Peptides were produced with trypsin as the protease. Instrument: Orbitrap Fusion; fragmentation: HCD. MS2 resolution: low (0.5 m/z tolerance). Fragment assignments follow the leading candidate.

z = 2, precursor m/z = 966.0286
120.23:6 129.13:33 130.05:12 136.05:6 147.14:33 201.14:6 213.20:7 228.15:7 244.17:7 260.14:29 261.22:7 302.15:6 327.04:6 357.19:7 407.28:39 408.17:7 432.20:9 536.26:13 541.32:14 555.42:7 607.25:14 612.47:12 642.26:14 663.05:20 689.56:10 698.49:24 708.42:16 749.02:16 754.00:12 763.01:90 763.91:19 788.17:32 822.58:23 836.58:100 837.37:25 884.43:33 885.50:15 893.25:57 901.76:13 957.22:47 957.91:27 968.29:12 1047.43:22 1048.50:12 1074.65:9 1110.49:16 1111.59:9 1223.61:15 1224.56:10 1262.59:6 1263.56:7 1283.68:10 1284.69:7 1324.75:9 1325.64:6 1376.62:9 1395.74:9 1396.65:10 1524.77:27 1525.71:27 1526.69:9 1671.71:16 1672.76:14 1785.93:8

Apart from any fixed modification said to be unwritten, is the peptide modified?
No.

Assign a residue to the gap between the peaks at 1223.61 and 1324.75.
Subtraction gives 101.14, which matches the residue mass of threonine (T) (101.05).

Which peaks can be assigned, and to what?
{"y1": 147.14, "y2": 260.14, "y3": 407.28, "y4": 536.26, "y5": 607.25, "y6": 708.42, "y9": 1047.43, "y13^2": 788.17, "b2": 228.15, "b3": 357.19, "b5": 642.26, "b7": 884.43, "b9": 1110.49, "b10": 1223.61, "b10^2": 612.47, "b11": 1324.75, "b11^2": 663.05, "b12": 1395.74, "b12^2": 698.49, "b13": 1524.77, "b13^2": 763.01, "b14": 1671.71, "b14^2": 836.58, "y1-H2O": 129.13, "y15-NH3": 1785.93, "b15^2 or y15-H2O^2": 893.25, "prec-H2O^2": 957.22, "immonium F": 120.23, "y3 isotope": 408.17, "b7 isotope": 885.50, "y9 isotope": 1048.50, "b9 isotope": 1111.59, "b10 isotope": 1224.56, "b11 isotope": 1325.64, "b13 isotope": 1525.71, "b14 isotope": 1672.76}

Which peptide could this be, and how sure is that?
KVEERELPELTAEFIK (prob. 99%)